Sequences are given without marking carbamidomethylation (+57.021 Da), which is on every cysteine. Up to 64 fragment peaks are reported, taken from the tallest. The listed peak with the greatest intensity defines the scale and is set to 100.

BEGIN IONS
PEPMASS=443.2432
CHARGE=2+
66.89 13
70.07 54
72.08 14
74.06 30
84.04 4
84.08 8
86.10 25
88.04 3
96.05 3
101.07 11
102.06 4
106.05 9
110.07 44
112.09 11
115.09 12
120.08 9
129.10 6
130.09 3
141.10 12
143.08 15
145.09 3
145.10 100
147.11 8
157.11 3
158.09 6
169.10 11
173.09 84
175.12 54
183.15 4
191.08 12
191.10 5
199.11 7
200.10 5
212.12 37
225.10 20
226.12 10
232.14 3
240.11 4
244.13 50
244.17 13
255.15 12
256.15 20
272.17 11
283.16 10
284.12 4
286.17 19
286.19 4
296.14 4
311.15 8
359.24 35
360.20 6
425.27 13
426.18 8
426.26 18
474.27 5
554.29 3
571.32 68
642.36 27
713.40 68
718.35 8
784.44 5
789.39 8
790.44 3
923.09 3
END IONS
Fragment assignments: 70.07 Imm-P, 74.06 a1, 86.10 Imm-L/I, 88.04 Imm-D, 112.09 Imm-R-NH3, 115.09 int(AA-CO), 141.10 int(AP-CO), 143.08 int(AA), 145.10 a2, 157.11 y1-H2O, 158.09 y1-NH3, 169.10 int(AP), 173.09 b2, 175.12 y1, 226.12 b3-H2O, 244.13 b3, 284.12 int(APD), 286.17 y5 2+, 359.24 y3, 474.27 y4, 554.29 y5-NH3, 571.32 y5, 642.36 y6, 713.40 y7, 784.44 y8
Possible sequences:
1) TAAAPDAIR (99%)
Chemical formula: C37H64N12O13 | Calculated monoisotopic mass: 884.4716 Da | Error: +0.3 ppm | Explained intensity: 65% | Bond coverage: 7 of 8 | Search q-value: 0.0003 | Species: Streptomyces rimosus

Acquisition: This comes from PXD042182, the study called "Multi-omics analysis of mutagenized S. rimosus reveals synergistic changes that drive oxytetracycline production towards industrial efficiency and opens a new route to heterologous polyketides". Sample origin: Streptomyces rimosus subsp. rimosus. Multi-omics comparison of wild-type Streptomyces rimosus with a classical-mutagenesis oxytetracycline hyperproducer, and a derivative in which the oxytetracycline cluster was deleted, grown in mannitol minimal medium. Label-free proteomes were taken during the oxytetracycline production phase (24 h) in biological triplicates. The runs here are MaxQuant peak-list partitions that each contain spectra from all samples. Sample details: material: cells. Proteins were cut into peptides with trypsin. Acquisition instrument: Q Exactive HF. Fragment m/z values are singly charged equivalents where a charge could be assigned, and as recorded otherwise.